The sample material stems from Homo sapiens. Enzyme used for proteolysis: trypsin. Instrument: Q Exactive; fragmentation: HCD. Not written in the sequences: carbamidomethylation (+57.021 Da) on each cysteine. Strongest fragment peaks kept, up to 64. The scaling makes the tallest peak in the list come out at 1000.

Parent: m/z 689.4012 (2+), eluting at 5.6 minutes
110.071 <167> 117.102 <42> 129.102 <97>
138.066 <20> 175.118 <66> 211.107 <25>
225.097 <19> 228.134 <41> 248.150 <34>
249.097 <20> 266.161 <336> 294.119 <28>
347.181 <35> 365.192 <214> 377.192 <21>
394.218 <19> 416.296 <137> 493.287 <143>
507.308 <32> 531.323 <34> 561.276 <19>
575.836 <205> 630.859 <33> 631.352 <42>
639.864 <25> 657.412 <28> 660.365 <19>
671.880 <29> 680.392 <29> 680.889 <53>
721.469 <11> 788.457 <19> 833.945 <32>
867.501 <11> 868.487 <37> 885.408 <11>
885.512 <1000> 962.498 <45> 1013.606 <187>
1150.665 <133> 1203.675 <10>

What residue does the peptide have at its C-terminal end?
R, arginine.

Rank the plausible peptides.
VQHKPKEDKLR, secure, 99%

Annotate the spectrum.
110.071 immonium H, 175.118 y_1, 211.107 b_2-NH3, 228.134 b_2, 266.161 HK internal, 347.181 b_3-H2O, 365.192 b_3, 394.218 QHK internal, 416.296 y_3, 493.287 b_4, 507.308 y_8 2+, 531.323 y_4, 575.836 y_9 2+, 630.859 y_10-H2O 2+, 631.352 y_10-NH3 2+, 639.864 y_10 2+, 660.365 y_5, 680.392 precursor-H2O 2+, 680.889 precursor-NH3 2+, 788.457 y_6, 867.501 y_7-H2O, 868.487 y_7-NH3, 885.512 y_7, 962.498 b_8, 1013.606 y_8, 1150.665 y_9, 1203.675 b_10

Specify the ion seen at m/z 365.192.
The peak at m/z 365.192 belongs to b_3, i.e. the first 3 residues (VQH), charge 1+.